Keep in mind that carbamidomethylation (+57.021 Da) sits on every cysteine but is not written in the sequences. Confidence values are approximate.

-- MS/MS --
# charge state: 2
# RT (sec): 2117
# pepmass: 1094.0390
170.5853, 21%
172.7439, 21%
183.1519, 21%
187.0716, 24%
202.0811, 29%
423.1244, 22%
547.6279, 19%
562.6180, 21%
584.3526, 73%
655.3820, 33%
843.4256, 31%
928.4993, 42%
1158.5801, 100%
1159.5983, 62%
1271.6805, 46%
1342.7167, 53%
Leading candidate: DALNSGDTAAITEWSAPIQAR - fairly high, 90%
Calculated monoisotopic mass: 2186.0604 Da; Explained intensity: 65%; Bonds covered: 7 of 20; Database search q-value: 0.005; Order not fixed by the main ion series: D1-A2, L3-A9, T12-E13, W14-S15, P17-R21
Peak assignments:
mz,ion
187.0716,b2
202.0811,NS internal
584.3526,y5
655.3820,y6
928.4993,y8
1158.5801,y10
1271.6805,y11
1342.7167,y12

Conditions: Digestion was done with trypsin. Note that the data were acquired on Orbitrap Exploris 240 with HCD fragmentation.